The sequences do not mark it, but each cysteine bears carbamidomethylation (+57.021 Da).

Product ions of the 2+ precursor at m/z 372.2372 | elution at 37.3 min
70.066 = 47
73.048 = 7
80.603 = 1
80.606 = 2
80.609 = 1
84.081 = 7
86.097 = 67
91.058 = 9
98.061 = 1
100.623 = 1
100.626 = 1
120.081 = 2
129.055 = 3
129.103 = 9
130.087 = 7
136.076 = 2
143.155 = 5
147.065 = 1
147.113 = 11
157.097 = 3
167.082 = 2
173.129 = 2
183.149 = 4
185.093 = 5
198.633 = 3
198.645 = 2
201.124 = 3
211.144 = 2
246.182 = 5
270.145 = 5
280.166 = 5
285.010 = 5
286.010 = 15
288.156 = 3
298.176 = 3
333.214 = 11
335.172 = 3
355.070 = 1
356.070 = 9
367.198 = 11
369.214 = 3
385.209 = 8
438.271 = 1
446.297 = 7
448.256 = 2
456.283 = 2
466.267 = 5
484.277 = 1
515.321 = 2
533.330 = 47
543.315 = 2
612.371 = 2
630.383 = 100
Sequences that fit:
1) LPSLSVK | very strong, 99%
Mods: none
Calculated mass: 742.4589 Da
Matched intensity: 78%
Cleavages seen: 6 of 6
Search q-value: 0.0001
Protein match: Leucine Rich Repeat protein (FUT82_15790, A0A0B7H2V0)
Neutral mass: 742.460 Da
Stretches of unproven order: none
Fragment assignments:
70.066 = 47 (imm(P))
73.048 = 7 (?)
80.603 = 1 (?)
80.606 = 2 (?)
80.609 = 1 (?)
84.081 = 7 (imm(K-NH3))
86.097 = 67 (imm(L/I))
91.058 = 9 (?)
98.061 = 1 (?)
100.623 = 1 (?)
100.626 = 1 (?)
120.081 = 2 (?)
129.055 = 3 (?)
129.103 = 9 (y1-H2O+)
130.087 = 7 (y1-NH3+)
136.076 = 2 (?)
143.155 = 5 (?)
147.065 = 1 (?)
147.113 = 11 (y1+)
157.097 = 3 (int. PS-CO)
167.082 = 2 (int. PS-H2O)
173.129 = 2 (int. SL-CO)
183.149 = 4 (a2+)
185.093 = 5 (int. PS)
198.633 = 3 (?)
198.645 = 2 (?)
201.124 = 3 (int. SL)
211.144 = 2 (b2+)
246.182 = 5 (y2+)
270.145 = 5 (int. SLS-H2O)
280.166 = 5 (b3-H2O+)
285.010 = 5 (?)
286.010 = 15 (?)
288.156 = 3 (int. SLS)
298.176 = 3 (b3+)
333.214 = 11 (y3+)
335.172 = 3 (?)
355.070 = 1 (?)
356.070 = 9 (?)
367.198 = 11 (?)
369.214 = 3 (?)
385.209 = 8 (int. PSLS)
438.271 = 1 (?)
446.297 = 7 (y4+)
448.256 = 2 (?)
456.283 = 2 (?)
466.267 = 5 (?)
484.277 = 1 (int. PSLSV)
515.321 = 2 (y5-H2O+)
533.330 = 47 (y5+)
543.315 = 2 (?)
612.371 = 2 (y6-H2O+)
630.383 = 100 (y6+)

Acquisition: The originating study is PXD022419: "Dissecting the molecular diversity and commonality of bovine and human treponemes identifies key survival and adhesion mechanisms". Recorded for this sample: organism: Treponema phagedenis; material: cell pellet. Proteins were subjected to digestion with trypsin. The instrument used was Q Exactive.